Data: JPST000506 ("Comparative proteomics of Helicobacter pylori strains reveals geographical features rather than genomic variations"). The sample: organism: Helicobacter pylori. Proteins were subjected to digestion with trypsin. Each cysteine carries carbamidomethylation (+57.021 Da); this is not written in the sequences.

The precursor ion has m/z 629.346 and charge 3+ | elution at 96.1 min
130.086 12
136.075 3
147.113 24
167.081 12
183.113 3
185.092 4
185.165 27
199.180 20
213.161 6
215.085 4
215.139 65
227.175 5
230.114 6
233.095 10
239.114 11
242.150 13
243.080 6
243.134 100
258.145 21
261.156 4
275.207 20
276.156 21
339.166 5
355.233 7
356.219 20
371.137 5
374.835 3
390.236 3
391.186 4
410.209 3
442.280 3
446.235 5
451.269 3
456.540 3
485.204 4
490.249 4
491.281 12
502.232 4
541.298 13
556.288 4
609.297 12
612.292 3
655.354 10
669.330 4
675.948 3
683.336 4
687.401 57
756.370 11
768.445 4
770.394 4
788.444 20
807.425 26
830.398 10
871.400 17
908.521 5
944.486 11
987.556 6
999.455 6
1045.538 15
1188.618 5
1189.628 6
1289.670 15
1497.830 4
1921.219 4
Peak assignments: 130.086 (y_1-17), 147.113 (y_1), 199.180 (II-28 internal), 215.139 (a_2), 227.175 (II internal), 230.114 (QT internal), 242.150 (IQ internal), 243.134 (b_2), 275.207 (y_2), 355.233 (IIQ internal), 356.219 (b_3), 390.236 (y_3), 491.281 (y_4), 541.298 (PVTDK internal), 687.401 (y_6), 788.444 (y_7), 987.556 (y_9), 1188.618 (y_11), 1189.628 (y_11 M+1), 1289.670 (y_12)
Top hit: IEIIQTSNAQTPVTDKK
Chance of being right: 0.65
Runners-up: IEILQTSNAQTPVTDKK (confidence 0.35)
Likely interfering peptide: EMQDFYNANK, charge 2, m/z 630.27; its peaks: 261.156 (y_2), 446.235 (y_4), 609.297 (y_5), 756.370 (y_6), 871.400 (y_7), 999.455 (y_8)